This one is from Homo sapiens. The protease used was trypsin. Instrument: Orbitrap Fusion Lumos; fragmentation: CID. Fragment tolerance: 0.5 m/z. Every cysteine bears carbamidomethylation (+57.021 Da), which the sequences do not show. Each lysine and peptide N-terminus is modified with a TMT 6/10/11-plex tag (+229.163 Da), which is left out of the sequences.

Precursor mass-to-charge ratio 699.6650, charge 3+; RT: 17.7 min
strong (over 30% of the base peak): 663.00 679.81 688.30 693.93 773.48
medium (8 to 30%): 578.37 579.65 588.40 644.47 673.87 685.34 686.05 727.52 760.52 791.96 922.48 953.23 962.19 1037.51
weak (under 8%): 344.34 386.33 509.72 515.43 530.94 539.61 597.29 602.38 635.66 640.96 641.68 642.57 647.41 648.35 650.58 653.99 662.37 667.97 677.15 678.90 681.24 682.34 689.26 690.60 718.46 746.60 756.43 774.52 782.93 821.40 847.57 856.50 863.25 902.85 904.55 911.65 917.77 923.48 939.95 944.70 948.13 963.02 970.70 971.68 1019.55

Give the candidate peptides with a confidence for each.
REEEMRDTNESTNTR
Reliability: 0.99

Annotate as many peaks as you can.
663.00 y11++; 693.93 p-H2O+++; 773.48 b4; 588.40 b7++ or y10-H2O++; 922.48 y8; 760.52 b10++; 578.37 y5; 727.52 y12++; 644.47 b3; 953.23 b14-H2O++; 791.96 y13++; 962.19 b14++; 1037.51 y9; 515.43 b2; 774.52 b4 iso1; 856.50 y14++; 756.43 b4-NH3; 923.48 y8 iso1; 386.33 b1; 904.55 b5; 821.40 y7

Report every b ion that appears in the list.
b1, b2, b3, b4, b5, b10 and b14.